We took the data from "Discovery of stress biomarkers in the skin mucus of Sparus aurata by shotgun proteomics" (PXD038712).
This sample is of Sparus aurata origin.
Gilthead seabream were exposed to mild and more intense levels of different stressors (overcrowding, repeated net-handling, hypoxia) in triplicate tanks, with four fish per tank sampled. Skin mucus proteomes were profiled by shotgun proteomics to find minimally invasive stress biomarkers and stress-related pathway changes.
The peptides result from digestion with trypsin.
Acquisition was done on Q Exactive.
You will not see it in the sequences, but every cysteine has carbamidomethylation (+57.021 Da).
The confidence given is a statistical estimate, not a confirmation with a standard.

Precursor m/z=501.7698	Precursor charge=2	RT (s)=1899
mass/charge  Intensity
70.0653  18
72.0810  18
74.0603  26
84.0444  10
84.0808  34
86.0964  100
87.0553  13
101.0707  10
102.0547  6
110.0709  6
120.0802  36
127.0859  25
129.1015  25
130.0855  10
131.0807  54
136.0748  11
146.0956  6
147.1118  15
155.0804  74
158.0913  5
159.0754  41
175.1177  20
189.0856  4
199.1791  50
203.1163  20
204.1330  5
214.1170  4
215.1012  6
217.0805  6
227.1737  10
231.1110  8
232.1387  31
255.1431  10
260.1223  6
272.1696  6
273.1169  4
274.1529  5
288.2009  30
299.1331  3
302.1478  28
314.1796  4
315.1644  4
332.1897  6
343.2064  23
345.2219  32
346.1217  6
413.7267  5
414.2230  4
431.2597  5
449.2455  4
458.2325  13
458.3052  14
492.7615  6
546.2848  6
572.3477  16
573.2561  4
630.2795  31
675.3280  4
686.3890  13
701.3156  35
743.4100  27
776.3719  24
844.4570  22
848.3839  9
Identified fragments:
ion	m/z
y(1) +R	175.12
y(2) +G	232.14
y(3) +L	345.22
y(4) +I	458.31
y(5) +N	572.35
y(6) +N	686.39
y(7) +G	743.41
y(8) +T	844.46
b(2) +SA	159.08
b(3) +T	260.12
y(1)-17	158.09
y(8)-18^2	413.73
y(8)-17^2	414.22
y(9)-18^2	449.25
b(4)-18	299.13
a(2)	131.08
prec-18^2	492.76
internal TGN	273.12
immonium T	74.06
immonium L/I	86.10
immonium N	87.06
Candidate sequences: {"SATGNNILGR": "99%"}
Molecular formula: C40H71N15O15
Theoretical neutral mass: 1001.5254 Da
Precursor mass error: -0.4 ppm
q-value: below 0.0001